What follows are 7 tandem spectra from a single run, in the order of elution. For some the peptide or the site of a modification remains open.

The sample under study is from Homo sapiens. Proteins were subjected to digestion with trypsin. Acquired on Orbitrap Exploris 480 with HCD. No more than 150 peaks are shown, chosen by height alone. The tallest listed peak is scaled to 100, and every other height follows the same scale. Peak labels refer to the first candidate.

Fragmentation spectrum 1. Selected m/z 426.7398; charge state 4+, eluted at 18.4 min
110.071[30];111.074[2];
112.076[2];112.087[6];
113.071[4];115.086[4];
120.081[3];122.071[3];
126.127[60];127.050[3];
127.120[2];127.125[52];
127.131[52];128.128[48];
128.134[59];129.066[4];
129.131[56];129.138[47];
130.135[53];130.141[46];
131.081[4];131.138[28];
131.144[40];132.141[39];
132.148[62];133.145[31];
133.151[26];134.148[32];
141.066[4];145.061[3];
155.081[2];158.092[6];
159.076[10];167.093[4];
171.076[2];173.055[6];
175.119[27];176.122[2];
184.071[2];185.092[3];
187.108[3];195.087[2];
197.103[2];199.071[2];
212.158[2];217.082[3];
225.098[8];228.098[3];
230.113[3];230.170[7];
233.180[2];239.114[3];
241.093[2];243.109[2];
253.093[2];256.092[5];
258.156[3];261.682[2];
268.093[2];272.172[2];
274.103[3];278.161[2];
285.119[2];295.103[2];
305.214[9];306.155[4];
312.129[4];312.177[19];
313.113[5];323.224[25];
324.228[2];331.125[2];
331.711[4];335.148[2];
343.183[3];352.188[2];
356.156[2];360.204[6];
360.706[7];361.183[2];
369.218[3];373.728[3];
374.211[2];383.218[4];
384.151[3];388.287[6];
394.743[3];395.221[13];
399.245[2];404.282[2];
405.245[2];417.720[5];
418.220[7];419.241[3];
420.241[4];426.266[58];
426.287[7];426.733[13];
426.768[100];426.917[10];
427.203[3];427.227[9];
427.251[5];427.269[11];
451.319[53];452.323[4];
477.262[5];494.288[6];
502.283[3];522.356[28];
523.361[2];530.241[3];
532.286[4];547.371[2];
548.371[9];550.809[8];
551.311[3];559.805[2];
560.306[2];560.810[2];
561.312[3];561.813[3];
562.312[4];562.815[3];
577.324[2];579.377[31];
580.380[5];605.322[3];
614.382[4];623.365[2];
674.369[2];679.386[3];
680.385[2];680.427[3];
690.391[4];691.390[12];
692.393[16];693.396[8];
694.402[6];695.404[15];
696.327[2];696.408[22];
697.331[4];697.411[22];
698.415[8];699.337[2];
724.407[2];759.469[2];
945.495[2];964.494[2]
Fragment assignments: no ion series assigned
Top hit: unassigned

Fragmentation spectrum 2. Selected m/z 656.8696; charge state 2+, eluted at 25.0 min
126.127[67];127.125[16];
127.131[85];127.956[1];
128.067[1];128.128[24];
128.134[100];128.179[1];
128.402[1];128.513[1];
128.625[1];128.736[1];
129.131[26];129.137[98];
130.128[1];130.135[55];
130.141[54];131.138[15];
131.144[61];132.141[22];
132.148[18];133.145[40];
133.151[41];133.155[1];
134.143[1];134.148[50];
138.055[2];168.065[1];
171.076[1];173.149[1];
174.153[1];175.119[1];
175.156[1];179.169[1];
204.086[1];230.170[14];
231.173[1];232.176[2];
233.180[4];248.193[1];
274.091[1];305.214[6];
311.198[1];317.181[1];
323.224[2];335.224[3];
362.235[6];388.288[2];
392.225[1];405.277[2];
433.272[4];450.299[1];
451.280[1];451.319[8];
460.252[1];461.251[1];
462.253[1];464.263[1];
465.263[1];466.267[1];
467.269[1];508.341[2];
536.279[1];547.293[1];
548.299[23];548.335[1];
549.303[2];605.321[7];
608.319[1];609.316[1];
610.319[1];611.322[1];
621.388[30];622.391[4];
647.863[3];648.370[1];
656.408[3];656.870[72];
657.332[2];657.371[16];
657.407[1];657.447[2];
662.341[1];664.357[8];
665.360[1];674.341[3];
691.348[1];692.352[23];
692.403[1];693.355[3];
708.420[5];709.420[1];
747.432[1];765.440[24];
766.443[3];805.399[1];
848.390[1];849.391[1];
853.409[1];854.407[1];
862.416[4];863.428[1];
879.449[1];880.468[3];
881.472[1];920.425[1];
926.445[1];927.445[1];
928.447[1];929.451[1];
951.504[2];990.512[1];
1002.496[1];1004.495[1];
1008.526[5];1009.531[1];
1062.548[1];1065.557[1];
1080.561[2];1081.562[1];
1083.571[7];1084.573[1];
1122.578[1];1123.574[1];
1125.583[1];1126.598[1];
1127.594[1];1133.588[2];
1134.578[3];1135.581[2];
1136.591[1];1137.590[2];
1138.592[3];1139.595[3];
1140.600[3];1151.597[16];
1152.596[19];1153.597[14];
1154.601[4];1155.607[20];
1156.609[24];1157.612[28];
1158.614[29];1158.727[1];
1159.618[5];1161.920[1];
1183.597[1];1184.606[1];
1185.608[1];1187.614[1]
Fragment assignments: no ion series assigned
Top hit: unidentified

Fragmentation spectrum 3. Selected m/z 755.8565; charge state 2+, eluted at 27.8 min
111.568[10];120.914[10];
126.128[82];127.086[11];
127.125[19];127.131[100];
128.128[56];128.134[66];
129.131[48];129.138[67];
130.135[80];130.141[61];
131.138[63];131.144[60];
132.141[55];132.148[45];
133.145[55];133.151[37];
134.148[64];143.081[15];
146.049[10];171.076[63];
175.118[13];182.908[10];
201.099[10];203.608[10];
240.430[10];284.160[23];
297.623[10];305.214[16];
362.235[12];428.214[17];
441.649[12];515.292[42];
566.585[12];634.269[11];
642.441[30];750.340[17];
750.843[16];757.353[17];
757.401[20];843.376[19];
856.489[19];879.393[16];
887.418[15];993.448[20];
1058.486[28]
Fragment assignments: no ion series assigned
Top hit: none found

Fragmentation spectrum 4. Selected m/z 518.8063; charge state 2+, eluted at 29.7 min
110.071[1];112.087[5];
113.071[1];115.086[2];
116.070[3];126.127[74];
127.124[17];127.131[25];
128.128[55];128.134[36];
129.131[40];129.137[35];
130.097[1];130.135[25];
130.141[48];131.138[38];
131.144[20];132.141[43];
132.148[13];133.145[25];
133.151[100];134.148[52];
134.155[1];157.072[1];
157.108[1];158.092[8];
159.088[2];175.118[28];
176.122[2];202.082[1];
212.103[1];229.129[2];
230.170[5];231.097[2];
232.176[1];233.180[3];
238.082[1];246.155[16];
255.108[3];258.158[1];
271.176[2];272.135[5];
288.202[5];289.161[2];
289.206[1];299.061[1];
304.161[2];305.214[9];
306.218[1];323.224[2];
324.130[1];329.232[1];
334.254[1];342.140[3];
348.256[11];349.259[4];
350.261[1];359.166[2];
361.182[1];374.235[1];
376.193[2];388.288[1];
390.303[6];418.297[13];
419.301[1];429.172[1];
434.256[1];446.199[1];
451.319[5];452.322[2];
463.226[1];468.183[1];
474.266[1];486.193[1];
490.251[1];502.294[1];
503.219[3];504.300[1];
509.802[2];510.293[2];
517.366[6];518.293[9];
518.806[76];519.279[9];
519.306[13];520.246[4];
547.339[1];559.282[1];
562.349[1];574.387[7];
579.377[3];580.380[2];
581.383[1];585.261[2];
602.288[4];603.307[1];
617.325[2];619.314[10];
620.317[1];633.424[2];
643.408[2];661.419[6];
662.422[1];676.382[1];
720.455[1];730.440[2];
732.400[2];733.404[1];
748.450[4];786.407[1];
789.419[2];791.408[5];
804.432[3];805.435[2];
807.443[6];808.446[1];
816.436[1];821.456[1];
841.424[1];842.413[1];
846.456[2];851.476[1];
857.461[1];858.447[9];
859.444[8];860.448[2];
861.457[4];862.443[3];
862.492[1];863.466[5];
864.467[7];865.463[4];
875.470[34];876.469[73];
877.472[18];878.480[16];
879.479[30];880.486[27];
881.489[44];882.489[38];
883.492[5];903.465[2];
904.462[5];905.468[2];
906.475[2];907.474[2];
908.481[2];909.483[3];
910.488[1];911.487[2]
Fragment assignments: 175.118 y1+ +R, 289.161 y2+ +N, 376.193 y3+ +S, 463.226 y4+ +S, 619.314 y6+ +VG, 418.297 b1+ +(tmtpro)-I, 574.387 b3+ +VG, 661.419 b4+ +S, 748.450 b5+ +S, 862.492 b6+ +N, 157.108 y1-H2O+, 158.092 y1-NH3+, 272.135 y2-NH3+, 359.166 y3-NH3+, 446.199 y4-NH3+, 503.219 y5-NH3+, 602.288 y6-NH3+, 643.408 b4-H2O+, 730.440 b5-H2O+, 390.303 a1+, 633.424 a4+, 720.455 a5+, 509.802 prec-H2O++, 510.293 prec-NH3++, 518.806 prec++, 112.087 immonium R-NH3, 305.214 intact tag, 126.127 reporter, 127.124 reporter, 127.131 reporter, 128.128 reporter, 128.134 reporter, 129.131 reporter, 129.137 reporter, 130.135 reporter, 130.141 reporter, 131.138 reporter, 131.144 reporter, 132.141 reporter, 132.148 reporter, 133.145 reporter, 133.151 reporter, 134.148 reporter, 134.155 reporter, 176.122 y1+ M+1, 306.218 intact tag M+1, 419.301 b1+ M+1, 519.306 prec++ M+1, 620.317 y6+ M+1, 662.422 b4+ M+1
Top hit: (tmtpro)-IVGSSNR (confidence 60%); something else (confidence 40%)

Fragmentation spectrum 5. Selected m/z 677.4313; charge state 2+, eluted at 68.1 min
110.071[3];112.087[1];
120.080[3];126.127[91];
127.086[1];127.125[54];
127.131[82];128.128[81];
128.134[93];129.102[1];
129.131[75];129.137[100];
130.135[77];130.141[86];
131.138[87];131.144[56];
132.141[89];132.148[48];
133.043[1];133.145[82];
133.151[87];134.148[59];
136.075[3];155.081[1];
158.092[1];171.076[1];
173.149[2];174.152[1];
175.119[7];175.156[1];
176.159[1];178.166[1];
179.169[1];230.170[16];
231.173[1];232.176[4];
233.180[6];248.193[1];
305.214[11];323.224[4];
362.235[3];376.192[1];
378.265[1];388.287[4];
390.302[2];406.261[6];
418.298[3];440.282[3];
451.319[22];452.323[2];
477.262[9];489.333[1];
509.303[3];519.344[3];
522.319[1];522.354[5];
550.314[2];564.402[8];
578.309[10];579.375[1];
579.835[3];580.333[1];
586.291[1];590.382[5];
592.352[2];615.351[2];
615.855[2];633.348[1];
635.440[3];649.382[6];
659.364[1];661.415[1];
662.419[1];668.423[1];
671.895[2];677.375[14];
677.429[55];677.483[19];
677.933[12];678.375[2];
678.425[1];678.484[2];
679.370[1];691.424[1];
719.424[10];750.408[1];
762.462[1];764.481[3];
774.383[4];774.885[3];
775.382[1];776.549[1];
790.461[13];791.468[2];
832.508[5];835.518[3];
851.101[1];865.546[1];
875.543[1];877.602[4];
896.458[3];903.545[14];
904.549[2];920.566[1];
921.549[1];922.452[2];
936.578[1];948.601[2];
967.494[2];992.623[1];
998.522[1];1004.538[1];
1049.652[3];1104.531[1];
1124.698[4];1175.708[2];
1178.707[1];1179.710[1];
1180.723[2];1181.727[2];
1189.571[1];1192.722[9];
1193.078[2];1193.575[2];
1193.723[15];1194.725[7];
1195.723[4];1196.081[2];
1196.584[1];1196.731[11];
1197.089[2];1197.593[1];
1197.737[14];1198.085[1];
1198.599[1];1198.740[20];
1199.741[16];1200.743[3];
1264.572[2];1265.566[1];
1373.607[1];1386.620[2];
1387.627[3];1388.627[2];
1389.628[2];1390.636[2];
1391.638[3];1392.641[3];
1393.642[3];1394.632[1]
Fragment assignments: 451.319 y1+ +K(tmtpro), 522.354 y2+ +A, 635.440 y3+ +I, 764.481 y4+ +E, 835.518 y5+ +A, 948.601 y6+ +L, 406.261 b1+ +(tmtpro)-T, 519.344 b2+ +L, 590.382 b3+ +A, 719.424 b4+ +E, 832.508 b5+ +I, 903.545 b6+ +A, 378.265 a1+, 691.424 a4+, 668.423 prec-H2O++, 677.429 prec++, 305.214 intact tag, 126.127 reporter, 127.125 reporter, 127.131 reporter, 128.128 reporter, 128.134 reporter, 129.131 reporter, 129.137 reporter, 130.135 reporter, 130.141 reporter, 131.138 reporter, 131.144 reporter, 132.141 reporter, 132.148 reporter, 133.145 reporter, 133.151 reporter, 134.148 reporter, 452.323 y1+ M+1, 677.933 prec++ M+1, 904.549 b6+ M+1
Top hit: (tmtpro)-TLAEIAK(tmtpro) (confidence 85%); something else (confidence 15%)
Elemental formula: C49[13C]14H110N10[15N]4O17 | Calculated mass: 1352.8524 Da | Mass error: -3.2 ppm | Cleavages seen: 6 of 6 | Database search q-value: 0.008 | Order taken from the database: none

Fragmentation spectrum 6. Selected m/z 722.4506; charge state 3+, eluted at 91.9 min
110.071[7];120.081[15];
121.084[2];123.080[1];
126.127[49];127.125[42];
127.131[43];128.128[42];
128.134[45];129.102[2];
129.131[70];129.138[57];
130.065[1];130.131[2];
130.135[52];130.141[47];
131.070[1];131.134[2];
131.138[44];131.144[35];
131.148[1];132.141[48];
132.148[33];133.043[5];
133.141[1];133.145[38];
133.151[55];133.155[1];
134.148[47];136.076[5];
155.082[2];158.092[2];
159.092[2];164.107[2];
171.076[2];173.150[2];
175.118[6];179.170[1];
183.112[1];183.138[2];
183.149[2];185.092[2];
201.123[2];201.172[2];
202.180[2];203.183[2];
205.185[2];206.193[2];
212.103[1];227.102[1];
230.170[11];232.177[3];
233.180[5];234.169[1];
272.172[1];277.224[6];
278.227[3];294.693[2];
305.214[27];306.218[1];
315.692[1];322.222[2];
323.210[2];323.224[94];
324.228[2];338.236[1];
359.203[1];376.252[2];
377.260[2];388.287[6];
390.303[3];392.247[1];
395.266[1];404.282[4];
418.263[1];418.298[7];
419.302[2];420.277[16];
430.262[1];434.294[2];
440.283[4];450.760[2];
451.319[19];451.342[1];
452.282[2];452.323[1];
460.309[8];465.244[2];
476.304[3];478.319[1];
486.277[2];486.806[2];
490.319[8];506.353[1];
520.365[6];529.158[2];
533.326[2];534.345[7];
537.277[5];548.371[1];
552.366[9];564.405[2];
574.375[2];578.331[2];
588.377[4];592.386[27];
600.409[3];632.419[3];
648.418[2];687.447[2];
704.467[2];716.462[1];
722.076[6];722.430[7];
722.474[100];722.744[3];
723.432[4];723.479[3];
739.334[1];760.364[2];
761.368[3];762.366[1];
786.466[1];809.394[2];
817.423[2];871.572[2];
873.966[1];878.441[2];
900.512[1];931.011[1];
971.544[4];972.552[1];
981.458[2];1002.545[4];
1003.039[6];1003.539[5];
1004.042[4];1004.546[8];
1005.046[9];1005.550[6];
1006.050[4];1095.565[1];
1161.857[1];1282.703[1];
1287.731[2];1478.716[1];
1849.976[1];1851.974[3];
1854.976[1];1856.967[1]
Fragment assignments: 451.319 y1+ +K(tmtpro), 588.377 y2+ +H, 294.693 y2++, 687.447 y3+ +V, 871.572 y5+ +AL, 404.282 b1+ +(tmtpro)-V, 533.326 b2+ +E, 786.466 b5+ +PVG, 900.512 b6+ +N, 971.544 b7+ +A, 434.294 y1-NH3+, 110.071 immonium H, 305.214 intact tag, 126.127 reporter, 127.125 reporter, 127.131 reporter, 128.128 reporter, 128.134 reporter, 129.131 reporter, 129.138 reporter, 130.131 reporter, 130.135 reporter, 130.141 reporter, 131.134 reporter, 131.138 reporter, 131.144 reporter, 131.148 reporter, 132.141 reporter, 132.148 reporter, 133.141 reporter, 133.145 reporter, 133.151 reporter, 133.155 reporter, 134.148 reporter, 306.218 intact tag M+1, 452.323 y1+ M+1, 972.552 b7+ M+1
Top hit: (tmtpro)-VEPVGNAPLLALVHK(tmtpro) (confidence 75%); something else (confidence 25%)

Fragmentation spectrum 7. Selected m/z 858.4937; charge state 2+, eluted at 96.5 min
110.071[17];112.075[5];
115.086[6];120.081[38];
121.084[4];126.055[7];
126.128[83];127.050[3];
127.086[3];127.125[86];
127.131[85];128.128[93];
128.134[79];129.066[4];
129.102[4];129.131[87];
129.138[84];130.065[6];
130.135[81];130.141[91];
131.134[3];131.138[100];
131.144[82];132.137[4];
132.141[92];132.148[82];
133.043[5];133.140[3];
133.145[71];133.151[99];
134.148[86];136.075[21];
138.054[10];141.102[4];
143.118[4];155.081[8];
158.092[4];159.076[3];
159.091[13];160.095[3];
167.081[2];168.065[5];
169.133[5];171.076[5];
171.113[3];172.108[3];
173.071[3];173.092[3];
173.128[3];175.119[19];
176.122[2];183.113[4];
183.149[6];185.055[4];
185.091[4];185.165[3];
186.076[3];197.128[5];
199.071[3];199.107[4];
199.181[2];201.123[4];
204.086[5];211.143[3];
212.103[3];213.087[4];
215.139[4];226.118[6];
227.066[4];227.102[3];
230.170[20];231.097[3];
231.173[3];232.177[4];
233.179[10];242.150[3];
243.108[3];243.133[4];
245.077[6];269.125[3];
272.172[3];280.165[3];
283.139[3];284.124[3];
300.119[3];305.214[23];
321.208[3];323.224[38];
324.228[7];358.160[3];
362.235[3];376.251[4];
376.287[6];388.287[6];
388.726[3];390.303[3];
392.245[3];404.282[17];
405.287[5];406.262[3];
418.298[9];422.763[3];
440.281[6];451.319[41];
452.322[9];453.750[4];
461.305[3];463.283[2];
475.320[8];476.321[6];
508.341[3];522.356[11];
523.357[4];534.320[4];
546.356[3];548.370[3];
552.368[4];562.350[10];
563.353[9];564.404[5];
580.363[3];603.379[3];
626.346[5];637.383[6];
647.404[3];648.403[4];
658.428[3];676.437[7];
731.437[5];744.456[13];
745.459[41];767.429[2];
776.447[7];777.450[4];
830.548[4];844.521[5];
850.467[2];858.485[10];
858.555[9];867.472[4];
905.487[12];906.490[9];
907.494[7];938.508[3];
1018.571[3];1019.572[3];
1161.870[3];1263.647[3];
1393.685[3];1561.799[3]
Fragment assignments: no ion series assigned
Top hit: unidentified